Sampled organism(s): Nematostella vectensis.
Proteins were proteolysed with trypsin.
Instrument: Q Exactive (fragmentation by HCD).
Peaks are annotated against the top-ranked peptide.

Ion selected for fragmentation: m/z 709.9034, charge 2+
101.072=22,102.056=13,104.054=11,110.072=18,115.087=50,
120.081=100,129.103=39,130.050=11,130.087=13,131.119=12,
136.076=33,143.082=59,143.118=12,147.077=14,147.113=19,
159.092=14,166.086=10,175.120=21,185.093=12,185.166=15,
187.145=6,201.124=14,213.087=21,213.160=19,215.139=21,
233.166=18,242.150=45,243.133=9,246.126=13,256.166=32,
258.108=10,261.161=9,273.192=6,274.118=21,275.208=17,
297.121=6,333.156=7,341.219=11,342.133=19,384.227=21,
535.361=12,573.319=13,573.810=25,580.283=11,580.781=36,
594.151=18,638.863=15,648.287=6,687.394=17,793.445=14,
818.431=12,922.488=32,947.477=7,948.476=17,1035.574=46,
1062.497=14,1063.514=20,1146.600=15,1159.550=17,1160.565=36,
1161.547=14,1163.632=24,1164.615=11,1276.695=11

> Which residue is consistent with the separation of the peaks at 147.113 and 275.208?
Here the gap is 128.095, a match for lysine (K) with its residue mass of 128.095.

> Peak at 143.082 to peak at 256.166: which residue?
With a residue mass of 113.084, leucine or isoleucine (L/I) matches the gap of 113.084.

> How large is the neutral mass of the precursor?
A neutral mass of 1417.792 Da follows from (m/z − 1.00728) × 2.

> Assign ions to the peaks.
imm. Q 101.072, imm. E 102.056, a(1) 115.087, imm. F 120.081, y(1)-H2O 129.103, y(1)-NH3 130.087, b(1) 143.082, y(1) 147.113, int. LE-CO 215.139, int. FI-CO 233.166, int. LQ 242.150, int. LE 243.133, b(2) 256.166, int. FI 261.161, y(2) 275.208, b(3) 384.227, y(4) 535.361, y(9)-H2O++ 573.319, y(9)-NH3++ 573.810, y(10)++ 638.863, y(6) 793.445, y(7) 922.488, y(8) 1035.574, y(9)-NH3 1146.600, y(9) 1163.632

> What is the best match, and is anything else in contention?
[+43.0058]-VLQLEEEFIKK
Est. probability: 85%

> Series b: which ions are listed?
b1, b2 and b3.

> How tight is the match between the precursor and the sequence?
The theoretical value, m/z 709.8981, yields a relative error of +7.4 ppm.